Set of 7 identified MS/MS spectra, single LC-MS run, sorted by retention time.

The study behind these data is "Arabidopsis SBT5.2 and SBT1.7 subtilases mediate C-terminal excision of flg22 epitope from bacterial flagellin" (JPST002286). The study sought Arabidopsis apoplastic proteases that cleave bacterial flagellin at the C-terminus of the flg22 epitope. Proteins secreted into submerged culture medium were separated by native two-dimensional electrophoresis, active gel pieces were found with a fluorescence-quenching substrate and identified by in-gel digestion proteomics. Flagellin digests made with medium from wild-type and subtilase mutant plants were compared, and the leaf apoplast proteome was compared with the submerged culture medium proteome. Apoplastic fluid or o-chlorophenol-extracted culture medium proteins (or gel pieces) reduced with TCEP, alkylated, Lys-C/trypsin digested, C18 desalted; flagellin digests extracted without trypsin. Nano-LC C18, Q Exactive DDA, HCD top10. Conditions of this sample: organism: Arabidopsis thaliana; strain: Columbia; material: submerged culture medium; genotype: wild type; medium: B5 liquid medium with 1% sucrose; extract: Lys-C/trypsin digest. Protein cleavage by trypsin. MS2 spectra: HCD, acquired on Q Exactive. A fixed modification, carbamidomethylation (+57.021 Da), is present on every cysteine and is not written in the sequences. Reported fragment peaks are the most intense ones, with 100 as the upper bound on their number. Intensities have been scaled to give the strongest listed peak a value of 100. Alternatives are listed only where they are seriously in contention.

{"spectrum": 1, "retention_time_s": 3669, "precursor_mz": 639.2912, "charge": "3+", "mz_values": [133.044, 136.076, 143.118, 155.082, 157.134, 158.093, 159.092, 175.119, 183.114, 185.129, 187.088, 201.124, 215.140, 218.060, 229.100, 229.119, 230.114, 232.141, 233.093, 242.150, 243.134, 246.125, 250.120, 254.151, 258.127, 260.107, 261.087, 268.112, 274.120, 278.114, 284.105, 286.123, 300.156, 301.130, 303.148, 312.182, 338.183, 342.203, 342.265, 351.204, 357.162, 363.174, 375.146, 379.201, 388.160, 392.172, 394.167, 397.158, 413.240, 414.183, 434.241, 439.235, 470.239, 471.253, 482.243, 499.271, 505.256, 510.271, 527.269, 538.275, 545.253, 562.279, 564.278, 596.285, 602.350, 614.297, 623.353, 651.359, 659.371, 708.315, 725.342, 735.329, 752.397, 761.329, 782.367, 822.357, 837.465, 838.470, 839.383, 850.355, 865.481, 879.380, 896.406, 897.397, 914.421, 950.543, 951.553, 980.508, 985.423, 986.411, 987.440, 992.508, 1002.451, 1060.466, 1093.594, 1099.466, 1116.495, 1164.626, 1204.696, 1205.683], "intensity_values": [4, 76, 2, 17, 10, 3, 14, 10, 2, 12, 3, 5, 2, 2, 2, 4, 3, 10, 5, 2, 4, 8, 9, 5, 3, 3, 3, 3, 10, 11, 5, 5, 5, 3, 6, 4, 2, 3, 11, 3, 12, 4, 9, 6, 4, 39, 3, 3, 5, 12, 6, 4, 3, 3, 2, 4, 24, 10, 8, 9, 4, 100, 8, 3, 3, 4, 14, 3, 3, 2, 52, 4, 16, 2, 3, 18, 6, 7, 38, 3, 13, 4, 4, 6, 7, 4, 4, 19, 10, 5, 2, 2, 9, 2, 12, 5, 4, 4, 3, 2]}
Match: GPMQLSWNYNYGLCGR
Confidence in the match: 0.99
Close rivals: none close
Elemental formula: C84H122N24O24S2
Mass error: +0.7 ppm
Annotated peaks: 133.044 C(cam) immonium, 136.076 Y immonium, 155.082 b2, 158.093 y1-NH3, 159.092 W immonium, 175.119 y1, 183.114 internal-LS-H2O, 201.124 internal-LS, 218.060 internal-CG, 229.100 internal-PM, 232.141 y2, 242.150 internal-QL, 246.125 internal-SW-CO, 250.120 internal-NY-CO, 258.127 a3, 260.107 internal-MQ, 268.112 b3-H2O, 274.120 internal-SW, 278.114 internal-NY, 286.123 b3, 301.130 internal-WN, 357.162 internal-PMQ, 363.174 y6++, 375.146 y3-NH3, 388.160 internal-SWN, 392.172 y3, 397.158 b4-NH3, 414.183 b4, 499.271 a5, 505.256 y4, 527.269 b5, 545.253 y5-NH3, 562.279 y5, 596.285 b6-H2O, 614.297 b6, 708.315 y6-NH3, 725.342 y6, 782.367 b7-H2O, 822.357 y7-NH3, 839.383 y7, 896.406 b8-H2O, 897.397 b8-NH3, 914.421 b8, 985.423 y8-NH3, 1002.451 y8, 1060.466 b9-NH3, 1099.466 y9-NH3, 1116.495 y9
Probable co-eluting peptide: LALDLEIATYR (2+), giving 185.129 b2, 338.183 y2, 413.240 b4, 510.271 y4, 623.353 y5, 752.397 y6, 865.481 y7, 980.508 y8, 1093.594 y9, 1164.626 y10

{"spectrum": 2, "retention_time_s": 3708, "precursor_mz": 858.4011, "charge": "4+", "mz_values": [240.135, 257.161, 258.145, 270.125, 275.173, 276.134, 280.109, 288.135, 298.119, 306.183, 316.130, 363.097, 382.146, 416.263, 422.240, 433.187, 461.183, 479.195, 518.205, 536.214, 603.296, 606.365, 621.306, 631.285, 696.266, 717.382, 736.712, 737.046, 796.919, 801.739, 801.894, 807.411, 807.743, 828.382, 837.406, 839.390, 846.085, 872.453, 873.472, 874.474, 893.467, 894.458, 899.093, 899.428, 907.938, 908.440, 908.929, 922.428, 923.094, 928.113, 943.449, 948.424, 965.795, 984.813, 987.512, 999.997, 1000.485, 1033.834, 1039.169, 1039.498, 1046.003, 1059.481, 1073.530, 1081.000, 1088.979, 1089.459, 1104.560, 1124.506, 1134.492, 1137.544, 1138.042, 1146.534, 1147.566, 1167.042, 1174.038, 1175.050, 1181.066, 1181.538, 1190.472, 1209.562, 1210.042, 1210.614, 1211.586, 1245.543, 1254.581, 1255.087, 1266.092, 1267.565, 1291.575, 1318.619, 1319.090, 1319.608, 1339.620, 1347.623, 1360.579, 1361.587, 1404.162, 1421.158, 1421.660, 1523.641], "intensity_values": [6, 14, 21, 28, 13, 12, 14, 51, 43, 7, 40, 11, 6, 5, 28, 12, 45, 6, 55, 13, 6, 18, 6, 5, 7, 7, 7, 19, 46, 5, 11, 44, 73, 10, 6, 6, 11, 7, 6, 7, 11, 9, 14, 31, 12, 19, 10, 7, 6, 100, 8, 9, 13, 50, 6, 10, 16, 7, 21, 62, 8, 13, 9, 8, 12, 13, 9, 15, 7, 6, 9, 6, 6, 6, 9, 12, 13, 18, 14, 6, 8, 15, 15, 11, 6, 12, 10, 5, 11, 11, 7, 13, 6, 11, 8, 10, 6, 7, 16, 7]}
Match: EWYGISCDPDSGRVTDISLRGESEDAIFQK
Confidence in the match: 0.90
Close rivals: none close
Elemental formula: C147H224N40O53S
Mass error: -0.9 ppm
Annotated peaks: 257.161 y2-H2O, 258.145 y2-NH3, 275.173 y2, 276.134 internal-FQ, 288.135 a2, 298.119 b2-H2O, 316.130 b2, 363.097 internal-SCD, 422.240 y3, 461.183 b3-H2O, 479.195 b3, 518.205 b4-H2O, 536.214 b4, 606.365 y5, 631.285 b5-H2O, 736.712 y20+++, 796.919 y14++, 807.411 y22+++, 807.743 y22+++ isotope, 899.093 y24+++, 899.428 y24+++ isotope, 928.113 y25+++, 965.795 y26+++, 984.813 y27+++, 1039.169 y28+++, 1039.498 y28+++ isotope, 1104.560 y20++, 1174.038 b21-H2O++, 1210.614 y22++, 1339.620 y24-NH3++, 1523.641 b13

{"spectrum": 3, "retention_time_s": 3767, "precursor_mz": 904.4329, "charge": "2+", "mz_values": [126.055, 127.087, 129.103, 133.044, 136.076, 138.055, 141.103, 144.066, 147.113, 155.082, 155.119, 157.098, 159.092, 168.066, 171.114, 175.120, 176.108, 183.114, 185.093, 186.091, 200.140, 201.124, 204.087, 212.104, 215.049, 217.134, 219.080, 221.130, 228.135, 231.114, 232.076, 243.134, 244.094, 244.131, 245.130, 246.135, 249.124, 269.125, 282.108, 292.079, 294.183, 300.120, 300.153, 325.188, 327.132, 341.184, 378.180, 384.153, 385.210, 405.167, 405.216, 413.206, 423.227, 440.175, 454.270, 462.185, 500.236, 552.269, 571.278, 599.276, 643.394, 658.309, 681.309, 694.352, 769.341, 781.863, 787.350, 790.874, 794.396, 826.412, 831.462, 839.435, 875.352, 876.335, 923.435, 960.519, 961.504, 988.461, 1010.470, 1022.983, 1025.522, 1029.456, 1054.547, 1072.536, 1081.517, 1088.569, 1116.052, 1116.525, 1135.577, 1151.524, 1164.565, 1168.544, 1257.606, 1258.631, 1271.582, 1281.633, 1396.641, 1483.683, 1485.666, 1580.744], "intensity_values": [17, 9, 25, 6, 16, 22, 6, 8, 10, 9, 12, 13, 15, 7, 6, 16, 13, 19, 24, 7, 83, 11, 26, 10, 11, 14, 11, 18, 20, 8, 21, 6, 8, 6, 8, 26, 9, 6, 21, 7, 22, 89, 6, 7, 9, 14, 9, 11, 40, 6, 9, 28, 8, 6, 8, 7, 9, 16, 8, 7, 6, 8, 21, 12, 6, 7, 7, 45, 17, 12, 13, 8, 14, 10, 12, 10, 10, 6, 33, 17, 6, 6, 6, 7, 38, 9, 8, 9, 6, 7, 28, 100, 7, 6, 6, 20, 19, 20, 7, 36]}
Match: NLPSDISASEIEEEFK
Confidence in the match: 0.99
Close rivals: none close
Elemental formula: C78H122N18O31
Mass error: -0.6 ppm
Annotated peaks: 129.103 y1-H2O, 147.113 y1, 200.140 a2, 228.135 b2, 282.108 internal-PSD-H2O, 294.183 y2, 300.120 internal-PSD, 325.188 b3, 405.216 y3-H2O, 413.206 internal-LPSD, 423.227 y3, 500.236 internal-PSDIS, 552.269 y4, 571.278 internal-PSDISA, 681.309 y5, 781.863 y14-H2O++, 790.874 y14++, 794.396 y6, 923.435 y7, 1010.470 y8, 1081.517 y9, 1151.524 y10-NH3, 1168.544 y10, 1281.633 y11, 1396.641 y12, 1483.683 y13, 1580.744 y14

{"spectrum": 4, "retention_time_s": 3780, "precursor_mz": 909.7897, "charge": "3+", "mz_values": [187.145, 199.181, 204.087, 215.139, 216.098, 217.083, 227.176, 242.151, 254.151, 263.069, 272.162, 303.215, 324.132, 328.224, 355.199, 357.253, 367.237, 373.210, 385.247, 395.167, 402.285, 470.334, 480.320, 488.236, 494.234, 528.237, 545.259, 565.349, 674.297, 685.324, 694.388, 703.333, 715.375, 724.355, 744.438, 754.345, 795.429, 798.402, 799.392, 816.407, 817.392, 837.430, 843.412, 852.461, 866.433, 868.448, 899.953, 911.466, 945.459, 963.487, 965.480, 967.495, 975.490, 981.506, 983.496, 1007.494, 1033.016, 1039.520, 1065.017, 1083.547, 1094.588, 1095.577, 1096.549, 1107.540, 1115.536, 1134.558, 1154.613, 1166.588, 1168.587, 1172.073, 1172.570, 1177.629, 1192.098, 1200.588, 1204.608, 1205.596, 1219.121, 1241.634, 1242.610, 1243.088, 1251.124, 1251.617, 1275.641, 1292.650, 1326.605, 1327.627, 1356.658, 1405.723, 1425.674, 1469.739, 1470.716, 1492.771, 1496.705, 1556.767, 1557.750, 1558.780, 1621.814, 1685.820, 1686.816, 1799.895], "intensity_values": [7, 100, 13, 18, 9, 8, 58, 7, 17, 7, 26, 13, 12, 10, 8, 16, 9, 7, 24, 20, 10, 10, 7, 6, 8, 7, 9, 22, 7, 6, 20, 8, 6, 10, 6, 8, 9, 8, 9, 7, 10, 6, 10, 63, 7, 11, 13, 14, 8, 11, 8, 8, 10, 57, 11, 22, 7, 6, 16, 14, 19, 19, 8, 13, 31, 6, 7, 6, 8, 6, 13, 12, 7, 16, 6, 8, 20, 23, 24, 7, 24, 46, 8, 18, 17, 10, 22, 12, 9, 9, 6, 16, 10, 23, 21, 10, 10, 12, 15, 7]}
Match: ILTGLTDSQLESLDM(ox)IEGTEYVRK
Confidence in the match: 0.90
Close rivals: none close
Elemental formula: C117H195N29O43S
Mass error: -7.8 ppm
Annotated peaks: 187.145 internal-LT-CO, 199.181 a2, 215.139 internal-LT, 216.098 internal-SQ, 217.083 internal-TD, 227.176 b2, 242.151 internal-QL, 254.151 internal-LTG-H2O, 263.069 internal-DM(ox), 272.162 internal-LTG, 303.215 y2, 328.224 b3, 357.253 a4, 367.237 b4-H2O, 373.210 internal-TGLT, 385.247 b4, 402.285 y3, 480.320 b5-H2O, 565.349 y4, 694.388 y5, 843.412 y14++, 852.461 y7, 899.953 y15++, 963.487 y8-H2O, 981.506 y8, 1007.494 y17++, 1033.016 y18-CH4SO++, 1065.017 y18++, 1094.588 y9, 1115.536 y19++, 1154.613 b11-NH3, 1168.587 y21-CH4SO++, 1172.073 y20++, 1172.570 y20++ isotope, 1177.629 y10-CH4SO, 1200.588 y21++, 1219.121 y22-CH4SO++, 1241.634 y10, 1242.610 y22-NH3++, 1251.124 y22++, 1251.617 y22++ isotope, 1292.650 y11-CH4SO, 1356.658 y11, 1469.739 y12, 1492.771 y13-CH4SO, 1556.767 y13, 1621.814 y14-CH4SO, 1685.820 y14, 1686.816 y14 isotope

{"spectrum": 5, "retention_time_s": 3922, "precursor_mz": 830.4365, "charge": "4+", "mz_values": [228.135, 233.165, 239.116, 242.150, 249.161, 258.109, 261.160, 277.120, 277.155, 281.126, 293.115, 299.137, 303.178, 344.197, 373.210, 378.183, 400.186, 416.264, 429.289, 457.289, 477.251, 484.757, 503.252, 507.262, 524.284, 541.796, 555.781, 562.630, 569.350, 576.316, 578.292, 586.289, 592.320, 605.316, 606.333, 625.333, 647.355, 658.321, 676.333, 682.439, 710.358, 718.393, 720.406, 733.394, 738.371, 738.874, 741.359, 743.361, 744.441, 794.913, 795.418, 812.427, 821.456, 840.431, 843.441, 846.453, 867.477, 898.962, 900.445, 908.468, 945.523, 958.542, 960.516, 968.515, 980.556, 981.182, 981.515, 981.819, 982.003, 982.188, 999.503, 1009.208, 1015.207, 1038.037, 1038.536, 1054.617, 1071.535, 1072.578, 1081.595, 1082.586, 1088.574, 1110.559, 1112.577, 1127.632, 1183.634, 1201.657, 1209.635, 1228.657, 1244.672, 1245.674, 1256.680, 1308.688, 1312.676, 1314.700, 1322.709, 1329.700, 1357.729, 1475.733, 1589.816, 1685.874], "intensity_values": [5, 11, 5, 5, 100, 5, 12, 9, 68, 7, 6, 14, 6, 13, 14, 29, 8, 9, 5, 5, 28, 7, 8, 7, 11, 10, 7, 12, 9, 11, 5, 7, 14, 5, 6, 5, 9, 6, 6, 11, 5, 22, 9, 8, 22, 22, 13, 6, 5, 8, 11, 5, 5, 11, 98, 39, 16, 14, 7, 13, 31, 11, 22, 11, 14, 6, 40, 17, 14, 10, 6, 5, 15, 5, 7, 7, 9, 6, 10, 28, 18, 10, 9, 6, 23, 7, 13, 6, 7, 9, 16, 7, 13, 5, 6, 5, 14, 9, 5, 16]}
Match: YLTPSNPKPVFIFEPLYETHVQAAVVCAK
Confidence in the match: 0.99
Close rivals: none close
Elemental formula: C156H236N36O42S
Mass error: +0.3 ppm
Annotated peaks: 228.135 internal-VQ, 233.165 internal-FI-CO, 239.116 internal-TH, 242.150 internal-AAV, 249.161 a2, 261.160 internal-FI, 277.120 internal-FE, 277.155 b2, 281.126 internal-PSN-H2O, 293.115 internal-YE, 299.137 internal-PSN, 344.197 internal-PVF, 378.183 y3, 400.186 internal-TPSN, 477.251 y4, 503.252 internal-EPLY, 524.284 internal-PSNPK, 541.796 y10++, 562.630 y15+++, 569.350 internal-PKPVF, 576.316 y5, 592.320 y11++, 647.355 y6, 658.321 b6-H2O, 676.333 b6, 718.393 y7, 733.394 internal-PVFIFE, 738.371 y13++, 738.874 y13++ isotope, 741.359 internal-PLYETH, 794.913 y14++, 795.418 y14++ isotope, 843.441 y15++, 846.453 y8, 898.962 y16-H2O++, 945.523 y9, 981.182 b26+++, 981.515 b9-NH3, 1038.037 y18++, 1038.536 y18++ isotope, 1082.586 y10, 1183.634 y11, 1209.635 y21++, 1244.672 b11, 1245.674 b11 isotope, 1312.676 y12, 1475.733 y13, 1685.874 y15

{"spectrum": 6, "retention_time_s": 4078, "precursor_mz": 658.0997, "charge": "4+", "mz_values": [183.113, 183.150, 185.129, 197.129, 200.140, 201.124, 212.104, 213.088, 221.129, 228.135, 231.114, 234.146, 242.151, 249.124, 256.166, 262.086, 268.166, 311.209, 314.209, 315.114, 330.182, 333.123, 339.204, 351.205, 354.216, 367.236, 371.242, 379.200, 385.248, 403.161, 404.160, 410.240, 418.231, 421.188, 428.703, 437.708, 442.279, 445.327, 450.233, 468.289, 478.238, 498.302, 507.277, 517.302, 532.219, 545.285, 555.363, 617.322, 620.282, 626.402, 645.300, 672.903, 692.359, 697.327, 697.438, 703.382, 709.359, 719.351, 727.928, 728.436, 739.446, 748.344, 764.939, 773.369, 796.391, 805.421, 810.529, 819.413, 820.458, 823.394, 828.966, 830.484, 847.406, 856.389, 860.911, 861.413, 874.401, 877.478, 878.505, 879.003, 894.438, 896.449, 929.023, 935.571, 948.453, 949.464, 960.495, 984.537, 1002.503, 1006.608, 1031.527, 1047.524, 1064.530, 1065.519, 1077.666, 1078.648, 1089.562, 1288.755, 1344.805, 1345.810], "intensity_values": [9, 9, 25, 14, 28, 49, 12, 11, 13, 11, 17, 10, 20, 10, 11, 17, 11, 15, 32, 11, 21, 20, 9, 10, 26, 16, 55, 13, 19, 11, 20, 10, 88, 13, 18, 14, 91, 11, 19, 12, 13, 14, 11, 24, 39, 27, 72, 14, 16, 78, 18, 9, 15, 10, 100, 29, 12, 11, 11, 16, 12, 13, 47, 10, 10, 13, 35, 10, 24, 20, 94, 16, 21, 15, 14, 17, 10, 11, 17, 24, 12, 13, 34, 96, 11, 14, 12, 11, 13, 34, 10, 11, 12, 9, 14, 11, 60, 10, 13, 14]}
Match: CTAAQLQTVQGYRDQVLAALAPVR
Confidence in the match: 0.99
Close rivals: none close
Elemental formula: C113H189N35O35S
Mass error: -4.1 ppm
Annotated peaks: 256.166 internal-LAA, 262.086 b2, 268.166 internal-APV, 315.114 b3-H2O, 333.123 b3, 354.216 y3-NH3, 371.242 y3, 404.160 b4, 442.279 y4, 532.219 b5, 555.363 y5, 626.402 y6, 645.300 b6, 697.438 y7, 764.939 y14++, 773.369 b7, 810.529 y8, 820.458 y15-NH3++, 828.966 y15++, 860.911 b15++, 861.413 b15++ isotope, 874.401 b8, 878.505 y16++, 879.003 y16++ isotope, 929.023 y17++, 984.537 y18-NH3++, 1002.503 b18++
Probable co-eluting peptide: SLLALQGPLAAPVLQHLTK (3+), giving 201.124 b2, 314.209 b3, 385.248 b4, 498.302 y4, 739.446 y6, 935.571 y8, 1006.608 y9, 1344.805 y13

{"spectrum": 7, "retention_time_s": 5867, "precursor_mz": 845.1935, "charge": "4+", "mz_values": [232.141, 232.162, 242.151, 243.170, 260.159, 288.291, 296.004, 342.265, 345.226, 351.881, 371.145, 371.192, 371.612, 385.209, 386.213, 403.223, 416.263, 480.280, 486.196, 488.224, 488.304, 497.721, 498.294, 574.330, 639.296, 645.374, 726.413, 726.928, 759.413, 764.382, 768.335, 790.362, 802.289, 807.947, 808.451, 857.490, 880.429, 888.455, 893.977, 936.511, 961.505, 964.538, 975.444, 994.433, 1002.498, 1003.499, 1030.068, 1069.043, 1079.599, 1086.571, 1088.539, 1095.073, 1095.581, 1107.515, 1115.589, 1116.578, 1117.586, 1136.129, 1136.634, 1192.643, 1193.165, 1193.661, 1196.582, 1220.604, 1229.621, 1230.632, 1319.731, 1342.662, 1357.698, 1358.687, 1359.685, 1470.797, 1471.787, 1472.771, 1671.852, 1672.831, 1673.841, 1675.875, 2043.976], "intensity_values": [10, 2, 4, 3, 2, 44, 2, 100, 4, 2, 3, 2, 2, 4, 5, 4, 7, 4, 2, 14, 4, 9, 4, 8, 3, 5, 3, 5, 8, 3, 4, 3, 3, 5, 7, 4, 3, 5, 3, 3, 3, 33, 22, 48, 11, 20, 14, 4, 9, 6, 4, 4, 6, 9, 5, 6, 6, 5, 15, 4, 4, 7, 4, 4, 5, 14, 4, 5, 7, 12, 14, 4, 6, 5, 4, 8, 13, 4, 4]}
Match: LSTSLRQERPLAVYVVDMVLLPEEMFGER
Confidence in the match: 0.90
Close rivals: none close
Elemental formula: C150H245N39O45S2
Mass error: -2.2 ppm
Annotated peaks: 371.192 b4-H2O, 385.209 b7-NH3++, 497.721 y8++, 639.296 y5, 726.413 b13++, 768.335 y6, 807.947 b14++, 808.451 b14++ isotope, 857.490 b15++, 964.538 b17++, 994.433 y8, 1030.068 b18++, 1079.599 b19++, 1107.515 y9, 1136.129 b20++, 1220.604 y10